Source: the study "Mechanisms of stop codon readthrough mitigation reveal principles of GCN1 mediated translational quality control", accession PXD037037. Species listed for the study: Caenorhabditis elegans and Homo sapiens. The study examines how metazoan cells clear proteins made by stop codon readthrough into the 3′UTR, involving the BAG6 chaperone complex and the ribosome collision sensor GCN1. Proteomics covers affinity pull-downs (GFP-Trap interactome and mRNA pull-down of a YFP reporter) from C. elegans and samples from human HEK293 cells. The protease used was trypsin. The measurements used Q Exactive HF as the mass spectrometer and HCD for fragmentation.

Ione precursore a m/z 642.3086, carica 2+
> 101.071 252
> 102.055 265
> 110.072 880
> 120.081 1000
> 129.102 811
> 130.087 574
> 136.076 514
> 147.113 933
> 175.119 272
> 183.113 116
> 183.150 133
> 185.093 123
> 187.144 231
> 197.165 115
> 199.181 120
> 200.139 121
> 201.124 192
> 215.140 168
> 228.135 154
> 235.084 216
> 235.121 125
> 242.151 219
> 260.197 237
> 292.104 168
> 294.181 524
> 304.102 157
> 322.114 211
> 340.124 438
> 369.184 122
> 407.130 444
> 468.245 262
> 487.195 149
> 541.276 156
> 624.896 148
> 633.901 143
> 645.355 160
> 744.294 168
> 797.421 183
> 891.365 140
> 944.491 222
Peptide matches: {"DSHFAEGFVFK": 0.99}
Mods: none | Mass error: +3.4 ppm | Backbone bonds with an ion: 7 of 10 | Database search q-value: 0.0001 | From protein: E3 UFM1-protein ligase 1 homolog (ufl-1, Q17750) | Residues: 354-364 | Precursor neutral mass: 1282.603 Da | Order not shown by the fragments: D1-S2, A5-G7
Peak labels: imm E at 102.055 | imm H at 110.072 | imm F at 120.081 | y1-H2O at 129.102 | y1-NH3 at 130.087 | y1 at 147.113 | y2 at 294.181 | b3-H2O at 322.114 | b3 at 340.124 | b4 at 487.195 | y9++ at 541.276 | b7 at 744.294 | y7 at 797.421 | b8 at 891.365 | y8 at 944.491